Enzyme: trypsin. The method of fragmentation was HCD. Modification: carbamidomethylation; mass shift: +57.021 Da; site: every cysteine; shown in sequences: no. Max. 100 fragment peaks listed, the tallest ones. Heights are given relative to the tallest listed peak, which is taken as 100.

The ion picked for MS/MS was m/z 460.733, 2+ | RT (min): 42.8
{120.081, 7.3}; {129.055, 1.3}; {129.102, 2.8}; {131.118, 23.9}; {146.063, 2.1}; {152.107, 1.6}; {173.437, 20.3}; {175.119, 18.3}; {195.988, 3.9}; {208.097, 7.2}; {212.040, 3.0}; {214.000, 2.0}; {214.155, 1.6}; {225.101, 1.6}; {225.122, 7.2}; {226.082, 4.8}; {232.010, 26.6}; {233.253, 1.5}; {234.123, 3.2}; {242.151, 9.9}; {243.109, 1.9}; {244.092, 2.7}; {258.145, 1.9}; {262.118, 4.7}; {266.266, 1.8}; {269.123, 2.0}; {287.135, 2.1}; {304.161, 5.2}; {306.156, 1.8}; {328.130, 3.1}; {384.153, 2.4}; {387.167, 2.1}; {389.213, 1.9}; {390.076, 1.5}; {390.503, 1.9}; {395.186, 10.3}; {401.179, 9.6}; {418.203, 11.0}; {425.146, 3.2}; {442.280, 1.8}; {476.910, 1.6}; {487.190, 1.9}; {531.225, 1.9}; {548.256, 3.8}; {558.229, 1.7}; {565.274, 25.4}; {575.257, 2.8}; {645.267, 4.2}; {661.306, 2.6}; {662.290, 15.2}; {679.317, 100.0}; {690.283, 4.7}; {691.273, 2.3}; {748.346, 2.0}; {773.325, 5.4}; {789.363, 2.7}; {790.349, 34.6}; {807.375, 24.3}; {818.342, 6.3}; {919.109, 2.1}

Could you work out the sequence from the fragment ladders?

Precursor m/z = 460.733, charge = 2+, neutral mass = 919.451 Da.

y ladder (C-terminus first), start = water + proton (19.018):
y1 175.119: +156.101 = R
y2 304.161: +129.042 = E
y3 418.203: +114.042 = N
y4 565.274: +147.071 = F
y5 679.317: +114.043 = N
y6 807.375: +128.058 = Q
From the last y ion up to MH+: 113.08 = L/I

Assigned peptide LQNFNER, theoretical mass 919.451 Da. The steps do not tell L from I, so the letters chosen there are not shown by the ladders.

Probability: 99%
Assigned peaks: 120.081: imm F; 175.119: y1; 214.155: a2; 225.122: b2-NH3; 226.082: internal NE-H2O; 234.123: internal NF-CO; 242.151: b2; 243.109: internal QN; 244.092: internal NE; 262.118: internal NF; 287.135: y2-NH3; 304.161: y2; 395.186: y6-H2O++; 401.179: y3-NH3; 418.203: y3; 565.274: y4; 661.306: y5-H2O; 662.290: y5-NH3; 679.317: y5; 789.363: y6-H2O; 790.349: y6-NH3; 807.375: y6